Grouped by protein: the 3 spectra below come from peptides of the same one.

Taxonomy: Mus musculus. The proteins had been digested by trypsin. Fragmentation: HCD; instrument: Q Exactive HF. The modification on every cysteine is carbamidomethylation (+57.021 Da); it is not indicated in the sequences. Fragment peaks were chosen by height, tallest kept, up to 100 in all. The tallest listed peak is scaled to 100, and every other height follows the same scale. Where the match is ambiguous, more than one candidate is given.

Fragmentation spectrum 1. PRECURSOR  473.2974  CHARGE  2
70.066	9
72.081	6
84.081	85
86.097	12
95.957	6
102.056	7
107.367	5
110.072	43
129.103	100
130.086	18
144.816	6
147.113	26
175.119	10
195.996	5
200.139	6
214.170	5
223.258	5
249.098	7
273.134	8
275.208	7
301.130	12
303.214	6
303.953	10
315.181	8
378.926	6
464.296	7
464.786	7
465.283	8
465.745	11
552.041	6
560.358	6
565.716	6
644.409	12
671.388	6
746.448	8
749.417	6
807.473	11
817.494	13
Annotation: 147.11 is y1 | 275.21 is y2 | 560.36 is y4 | 817.49 is y7 | 200.14 is b2 | 671.39 is b6 | 129.10 is y1-H2O | 130.09 is y1-NH3 | 464.30 is p-H2O++ | 464.79 is p-NH3++ | 72.08 is imm. V | 84.08 is imm. K-NH3 | 465.28 is p-NH3++ isotope
Putative peptide: KASVVWKK
Certainty: 99%
Next best: none

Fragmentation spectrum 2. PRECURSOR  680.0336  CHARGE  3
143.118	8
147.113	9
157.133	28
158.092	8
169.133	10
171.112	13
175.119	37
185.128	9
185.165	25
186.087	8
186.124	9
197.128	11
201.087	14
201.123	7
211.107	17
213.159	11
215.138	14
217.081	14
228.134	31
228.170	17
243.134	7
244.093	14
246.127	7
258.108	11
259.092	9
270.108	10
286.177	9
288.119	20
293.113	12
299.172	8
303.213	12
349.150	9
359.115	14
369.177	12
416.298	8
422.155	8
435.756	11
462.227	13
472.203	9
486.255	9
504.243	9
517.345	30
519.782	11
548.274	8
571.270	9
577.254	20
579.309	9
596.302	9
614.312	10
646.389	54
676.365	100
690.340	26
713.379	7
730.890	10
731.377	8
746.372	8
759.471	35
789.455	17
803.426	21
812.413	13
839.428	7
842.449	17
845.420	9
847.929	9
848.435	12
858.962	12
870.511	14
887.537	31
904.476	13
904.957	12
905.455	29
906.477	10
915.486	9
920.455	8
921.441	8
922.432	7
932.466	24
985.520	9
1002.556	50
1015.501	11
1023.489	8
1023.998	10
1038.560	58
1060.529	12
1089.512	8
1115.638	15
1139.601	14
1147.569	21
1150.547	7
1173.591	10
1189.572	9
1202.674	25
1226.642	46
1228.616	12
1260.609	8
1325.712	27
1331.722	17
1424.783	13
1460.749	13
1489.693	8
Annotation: 147.11 is y1 | 842.45 is y6 | 1038.56 is y8 | 519.78 is y8++ | 1139.60 is y9 | 1226.64 is y10 | 1325.71 is y11 | 1424.78 is y12 | 228.13 is b2 | 299.17 is b3 | 614.31 is b6 | 713.38 is b7 | 211.11 is b2-NH3 | 596.30 is b6-H2O
Putative peptide: VQAESVVVSTPVQEFYKK
Certainty: 99%
Next best: none

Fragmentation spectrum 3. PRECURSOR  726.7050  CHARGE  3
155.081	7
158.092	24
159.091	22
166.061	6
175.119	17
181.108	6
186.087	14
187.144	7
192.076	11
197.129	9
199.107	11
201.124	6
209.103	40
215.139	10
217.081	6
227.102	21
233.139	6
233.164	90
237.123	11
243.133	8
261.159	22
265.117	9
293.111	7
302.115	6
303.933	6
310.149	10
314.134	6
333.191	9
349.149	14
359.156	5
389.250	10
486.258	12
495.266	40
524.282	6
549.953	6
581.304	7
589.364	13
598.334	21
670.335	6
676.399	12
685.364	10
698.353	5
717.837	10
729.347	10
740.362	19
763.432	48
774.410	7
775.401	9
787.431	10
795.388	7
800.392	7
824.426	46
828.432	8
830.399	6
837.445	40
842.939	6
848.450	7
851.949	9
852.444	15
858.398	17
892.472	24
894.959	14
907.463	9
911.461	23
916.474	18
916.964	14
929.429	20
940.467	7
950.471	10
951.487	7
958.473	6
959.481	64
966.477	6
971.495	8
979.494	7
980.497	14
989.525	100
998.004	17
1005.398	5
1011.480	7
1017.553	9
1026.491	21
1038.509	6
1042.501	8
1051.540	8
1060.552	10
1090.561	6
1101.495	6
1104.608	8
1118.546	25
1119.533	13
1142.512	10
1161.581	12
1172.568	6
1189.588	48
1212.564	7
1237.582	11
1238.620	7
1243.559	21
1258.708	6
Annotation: 175.12 is y1 | 389.25 is y3 | 589.36 is y5 | 676.40 is y6 | 763.43 is y7 | 892.47 is y8 | 989.53 is y9 | 1060.55 is y10 | 837.45 is y15++ | 894.96 is y16++ | 959.48 is y17++ | 261.16 is b2 | 774.41 is b6 | 1118.55 is b9 | 1189.59 is b10 | 158.09 is y1-NH3 | 828.43 is y15-H2O++ | 950.47 is y17-H2O++ | 971.50 is b8-H2O | 1172.57 is b10-NH3 | 233.16 is a2 | 187.14 is int. TL-CO | 197.13 is int. TL-H2O | 199.11 is int. PE-CO | 201.12 is int. TV | 215.14 is int. TL | 217.08 is int. ES | 227.10 is int. PE | 243.13 is int. IE | 314.13 is int. PES
Putative peptide: FIEDLRSQEAPESSTVTLR
Certainty: 99%
Next best: none

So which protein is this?
Obscurin (Obscn, A2AAJ9).